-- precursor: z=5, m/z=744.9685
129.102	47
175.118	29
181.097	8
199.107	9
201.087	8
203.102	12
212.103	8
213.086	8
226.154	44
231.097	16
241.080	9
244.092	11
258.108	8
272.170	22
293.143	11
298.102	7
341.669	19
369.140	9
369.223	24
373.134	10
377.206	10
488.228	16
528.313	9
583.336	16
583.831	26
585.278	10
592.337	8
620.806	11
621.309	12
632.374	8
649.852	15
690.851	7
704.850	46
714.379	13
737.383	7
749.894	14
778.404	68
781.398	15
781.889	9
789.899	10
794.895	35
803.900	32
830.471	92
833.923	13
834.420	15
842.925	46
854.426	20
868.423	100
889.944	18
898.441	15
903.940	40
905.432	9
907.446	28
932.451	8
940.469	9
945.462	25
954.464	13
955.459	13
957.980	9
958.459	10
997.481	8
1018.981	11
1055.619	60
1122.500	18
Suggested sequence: AMREPPVSESRPAPTEATEEGAEDQPKPTSLKER, 99%
Modifications: none; Elemental formula: C155H254N46O58S; Calculated mass: 3719.8061 Da; Share of listed intensity explained: 70%; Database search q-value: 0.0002; Order not fixed by the main ion series: A1-E4, S8-E9, S10-R11, P12-A13, P14-T15, E16-A17, P26-K27, P28-T29, S30-E33
Annotation:
175.118: y1 +R
632.374: y5
830.471: y7 +PT
1055.619: y9 +PK
528.313: y9 2+
592.337: y10 2+ +Q
649.852: y11 2+ +D
714.379: y12 2+ +E
749.894: y13 2+ +A
778.404: y14 2+ +G
842.925: y15 2+ +E
907.446: y16 2+ +E
488.228: b4
585.278: b5 +P
293.143: b5 2+
341.669: b6 2+ +P
781.398: b7 +V
997.481: b9 +SE
620.806: b11 2+ +SR
704.850: b13 2+ +PA
803.900: b15 2+ +PT
903.940: b17 2+ +EA
954.464: b18 2+ +T
1018.981: b19 2+ +E
583.336: y10-H2O 2+
583.831: y10-NH3 2+
833.923: y15-H2O 2+
834.420: y15-NH3 2+
898.441: y16-H2O 2+
794.895: b15-H2O 2+
945.462: b18-H2O 2+
181.097: internal PT-H2O
199.107: internal PT
201.087: internal EA
203.102: internal TE-CO
213.086: internal TE-H2O
226.154: internal PK
231.097: internal TE
244.092: internal DQ
258.108: internal EGA
373.134: internal EDQ
621.309: b11 2+ isotope

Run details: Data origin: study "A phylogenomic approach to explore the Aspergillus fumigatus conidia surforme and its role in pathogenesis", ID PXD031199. Recorded for this sample: material: conidial surface peptides (trypsin shaving); medium: potato dextrose agar. The peptides come from proteins digested with trypsin. Instrument: Q Exactive HF.